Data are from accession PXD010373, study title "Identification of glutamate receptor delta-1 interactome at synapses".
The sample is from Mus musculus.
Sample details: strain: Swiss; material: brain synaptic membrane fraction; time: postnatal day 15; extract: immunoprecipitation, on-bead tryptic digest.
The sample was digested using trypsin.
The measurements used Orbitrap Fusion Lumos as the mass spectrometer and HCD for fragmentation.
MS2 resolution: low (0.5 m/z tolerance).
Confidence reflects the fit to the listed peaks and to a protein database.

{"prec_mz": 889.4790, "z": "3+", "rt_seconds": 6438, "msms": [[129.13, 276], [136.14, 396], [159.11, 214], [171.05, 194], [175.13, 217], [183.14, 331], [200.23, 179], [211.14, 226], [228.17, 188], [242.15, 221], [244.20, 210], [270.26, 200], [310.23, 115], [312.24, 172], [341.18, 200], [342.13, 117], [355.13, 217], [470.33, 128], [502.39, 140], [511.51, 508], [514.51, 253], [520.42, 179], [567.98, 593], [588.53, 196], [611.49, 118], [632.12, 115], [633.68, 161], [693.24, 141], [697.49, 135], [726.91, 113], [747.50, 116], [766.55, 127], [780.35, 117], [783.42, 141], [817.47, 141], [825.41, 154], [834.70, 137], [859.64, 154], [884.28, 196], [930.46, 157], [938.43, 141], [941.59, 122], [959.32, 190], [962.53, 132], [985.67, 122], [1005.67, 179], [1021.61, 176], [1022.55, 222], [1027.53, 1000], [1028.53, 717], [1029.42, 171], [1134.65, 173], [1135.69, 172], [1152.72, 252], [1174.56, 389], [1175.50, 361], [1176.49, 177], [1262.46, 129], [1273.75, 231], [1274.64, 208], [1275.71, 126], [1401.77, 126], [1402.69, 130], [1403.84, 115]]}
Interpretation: TPGDQVLNLTILQVFPFTYESKR
Confidence: near certain, 98%
Modifications: none; Calculated monoisotopic mass: 2665.4116 Da; Error: +1.4 ppm; Bond coverage: 10 of 22; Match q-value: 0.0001; Protein: Probable phospholipid-transporting ATPase IIA (Atp9a, O70228); Species: Mus musculus; Order not fixed by the main ion series: T1-N8, T10-I11, T18-K22
Fragment assignments:
- y1+, 175.13
- y6+, 783.42
- y7+, 930.46
- y8+, 1027.53
- y8++, 514.51
- y9+, 1174.56
- y10+, 1273.75
- y11+, 1401.77
- b8+, 825.41
- b9+, 938.43
- b11+, 1152.72
- b12++, 633.68
- b13++, 697.49
- b10-H2O+, 1021.61
- b10-NH3+, 1022.55
- b11-H2O+, 1134.65
- b11-H2O++, 567.98
- a2+, 171.05
- a3+, 228.17
- immonium Y, 136.14
- y8+ iso1, 1028.53
- y9+ iso1, 1175.50
- y10+ iso1, 1274.64
- y11+ iso1, 1402.69